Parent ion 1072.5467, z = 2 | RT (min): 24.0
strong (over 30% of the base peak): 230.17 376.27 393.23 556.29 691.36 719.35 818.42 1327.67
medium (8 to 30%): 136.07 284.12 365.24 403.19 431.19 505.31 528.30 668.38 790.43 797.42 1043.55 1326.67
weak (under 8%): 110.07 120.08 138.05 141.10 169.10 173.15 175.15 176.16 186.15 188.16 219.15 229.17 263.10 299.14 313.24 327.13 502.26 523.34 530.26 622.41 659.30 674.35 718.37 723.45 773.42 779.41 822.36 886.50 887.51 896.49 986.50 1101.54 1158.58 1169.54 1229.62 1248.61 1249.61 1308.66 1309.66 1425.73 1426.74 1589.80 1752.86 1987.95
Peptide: [TMT6plex]-YYYVPADFVEYEK[TMT6plex]
How sure: 0.99
Modified residues: a TMT 6/10/11-plex tag on the N-terminus and a TMT 6/10/11-plex tag on K13
Theoretical neutral mass: 2143.0920 Da
Error: -6.1 ppm
Explained intensity: 88%
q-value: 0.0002
Observed mass: 2143.079 Da
Interpreted peaks:
120.08 immonium F
136.07 immonium Y
141.10 internal-PA-28
169.10 internal-PA
230.17 cleaved tag
263.10 internal-DF
284.12 internal-PAD
299.14 internal-YY-28
327.13 internal-YY
365.24 a1
376.27 y1
393.23 b1
431.19 internal-PADF
505.31 y2
528.30 a2
530.26 internal-PADFV
556.29 b2
659.30 internal-PADFVE
668.38 y3
691.36 a3
719.35 b3
779.41 y4-18
790.43 a4
797.42 y4
818.42 b4
896.49 y5
986.50 b6
1043.55 y6
1101.54 b7
1158.58 y7
1229.62 y8
1248.61 b8
1308.66 y9-18
1309.66 y9-18 isotope
1326.67 y9
1327.67 y9 isotope
1425.73 y10
1426.74 y10 isotope

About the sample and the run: Protein digestion was performed with trypsin. Fragmentation by HCD.